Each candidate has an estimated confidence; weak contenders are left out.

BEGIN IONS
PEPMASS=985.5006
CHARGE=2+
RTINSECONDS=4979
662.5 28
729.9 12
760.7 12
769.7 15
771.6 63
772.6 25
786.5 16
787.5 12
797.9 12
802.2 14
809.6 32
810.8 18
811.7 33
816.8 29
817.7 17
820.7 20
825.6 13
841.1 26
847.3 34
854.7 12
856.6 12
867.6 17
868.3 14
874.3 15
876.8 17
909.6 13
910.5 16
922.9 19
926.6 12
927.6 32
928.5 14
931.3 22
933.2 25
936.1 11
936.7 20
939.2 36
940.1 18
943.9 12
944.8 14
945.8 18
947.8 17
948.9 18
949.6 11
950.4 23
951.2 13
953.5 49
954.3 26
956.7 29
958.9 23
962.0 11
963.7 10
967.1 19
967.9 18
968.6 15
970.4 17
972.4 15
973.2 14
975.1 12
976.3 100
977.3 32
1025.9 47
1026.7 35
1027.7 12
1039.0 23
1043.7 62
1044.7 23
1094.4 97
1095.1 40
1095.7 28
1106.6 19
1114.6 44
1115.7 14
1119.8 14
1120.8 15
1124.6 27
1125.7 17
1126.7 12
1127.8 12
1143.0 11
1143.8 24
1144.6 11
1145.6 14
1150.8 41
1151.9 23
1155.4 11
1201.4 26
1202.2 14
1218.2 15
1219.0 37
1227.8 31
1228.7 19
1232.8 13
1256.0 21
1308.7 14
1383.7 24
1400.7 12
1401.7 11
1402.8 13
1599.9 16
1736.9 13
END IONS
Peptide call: NNAASEGVLASFFN[Deamidated]SLLSK
Confidence in the match: fairly confident, 90%
Close rivals: nothing close
Calculated monoisotopic mass: 1968.9793 Da
Precursor mass error: +3.7 ppm
Matched intensity: 24%
Backbone bonds with an ion: 9 of 18
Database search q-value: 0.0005
Residues the ladder does not order: N1-A4, S5-E6, G7-V8, N14-L17, S18-K19
Annotation: 662.5: y6, 809.6: y7, 956.7: y8, 1043.7: y9, 1114.6: y10, 1227.8: y11, 1383.7: y13, 1599.9: y15, 856.6: b9, 927.6: b10, 1308.7: b13, 1736.9: b17, 909.6: b10-H2O, 910.5: b10-NH3, 976.3: p-H2O²⁺, 928.5: b10 M+1, 1044.7: y9 M+1, 1115.7: y10 M+1, 1228.7: y11 M+1

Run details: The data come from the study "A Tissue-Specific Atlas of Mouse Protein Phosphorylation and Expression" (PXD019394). Source species: Mus musculus. Experimental condition: run type: fraction series; material: brain; extract: whole proteome, in-gel tryptic digest; fraction: 7. Enzyme used for proteolysis: trypsin. How were the spectra acquired? On LTQ Orbitrap, using CID. MS2 resolution: low (0.5 m/z tolerance).